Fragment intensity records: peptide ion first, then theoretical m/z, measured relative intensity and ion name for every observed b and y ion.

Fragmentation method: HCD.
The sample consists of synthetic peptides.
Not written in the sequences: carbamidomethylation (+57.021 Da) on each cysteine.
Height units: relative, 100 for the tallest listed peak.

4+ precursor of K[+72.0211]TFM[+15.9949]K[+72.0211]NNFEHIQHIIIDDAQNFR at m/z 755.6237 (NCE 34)
175.119=46 = y1
302.171=29 = b2
436.230=10 = y3
596.275=11 = b4
635.326=64 = y5
719.327=13 = b10^2
750.353=42 = y6
839.898=32 = b12^2
865.380=76 = y7
908.428=28 = b13^2
978.464=100 = y8
1091.548=84 = y9
1112.548=15 = y18^2

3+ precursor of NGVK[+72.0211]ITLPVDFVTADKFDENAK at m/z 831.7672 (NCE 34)
147.113=7 = y1
218.150=7 = y2
271.140=3 = b3
332.193=8 = y3
362.169=5 = y6^2
461.235=13 = y4
483.730=1 = y8^2
569.772=4 = y10^2
576.262=8 = y5
619.307=2 = y11^2
692.841=6 = y12^2
723.331=13 = y6
750.354=15 = y13^2
799.888=5 = y14^2
848.415=100 = y15^2
851.426=17 = y7
904.957=17 = y16^2
955.481=16 = y17^2
966.453=17 = y8
1012.023=7 = y18^2
1037.490=20 = y9
1138.537=55 = y10
1237.606=25 = y11
1384.674=15 = y12
1499.701=20 = y13
1598.770=6 = y14
1695.822=21 = y15
1909.954=1 = y17

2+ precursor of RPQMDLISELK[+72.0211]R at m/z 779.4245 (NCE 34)
175.119=100 = y1
254.161=7 = b2
375.235=9 = y2
471.247=5 = b8^2
488.319=34 = y3
628.287=60 = b5
701.374=14 = y11^2
741.371=17 = b6
817.478=7 = y6
854.455=17 = b7
930.562=71 = y7
941.487=8 = b8
1045.589=11 = y8
1070.530=59 = b9
1176.629=13 = y9
1183.614=44 = b10
1304.688=12 = y10
1383.730=32 = b11
1401.741=49 = y11

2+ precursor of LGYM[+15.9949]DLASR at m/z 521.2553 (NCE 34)
171.113=12 = b2
175.119=100 = y1
262.151=8 = y2
281.153=5 = y5^2
333.188=12 = y3
446.272=12 = y4
561.299=11 = y5
708.334=9 = y6
709.323=23 = b6
928.419=4 = y8

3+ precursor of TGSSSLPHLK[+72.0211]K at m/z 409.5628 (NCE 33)
147.113=36 = y1
159.076=32 = b2
246.108=2 = b3
299.190=16 = y4^2
347.229=40 = y2
347.716=42 = y5^2
404.258=12 = y6^2
460.313=46 = y3
491.290=4 = y8^2
597.372=29 = y4
694.425=100 = y5
807.509=10 = y6
894.541=10 = y7
981.573=6 = y8

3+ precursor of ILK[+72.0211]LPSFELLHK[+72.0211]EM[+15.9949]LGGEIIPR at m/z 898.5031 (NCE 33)
175.119=7 = y1
227.175=14 = b2
272.172=24 = y2
385.256=9 = y3
427.292=100 = b3
498.340=6 = y4
540.376=5 = b4
627.382=2 = y5
684.404=5 = y6
734.385=9 = y12^2
741.425=15 = y7
790.927=2 = y13^2
847.469=2 = y14^2
854.509=7 = y8
911.990=2 = y15^2
985.524=3 = y16^2
1001.545=6 = y9
1029.040=4 = y17^2
1077.567=70 = y18^2
1130.587=11 = y10
1134.109=15 = y19^2
1234.167=7 = y20^2
1330.703=14 = y11
1467.762=19 = y12
1580.846=7 = y13
1693.931=2 = y14

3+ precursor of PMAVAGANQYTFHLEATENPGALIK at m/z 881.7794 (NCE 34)
147.113=32 = y1
187.144=7 = y3^2
229.101=65 = b2
260.197=16 = y2
300.138=100 = b3
373.281=10 = y3
399.206=16 = b4
598.392=42 = y6
942.525=13 = y9
1013.563=16 = y10
1023.518=21 = y18^2
1087.547=21 = y20^2
1123.066=24 = y21^2
1142.605=18 = y11
1255.689=14 = y12
1392.748=14 = y13
1640.864=11 = y15

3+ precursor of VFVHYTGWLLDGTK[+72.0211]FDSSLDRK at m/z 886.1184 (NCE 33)
147.113=69 = y1
247.144=76 = b2
303.214=57 = y2
531.325=37 = y4
646.335=42 = b5
705.389=81 = y6
820.416=100 = y7
967.484=94 = y8
990.483=70 = b8
1103.567=100 = b9
1440.697=69 = y12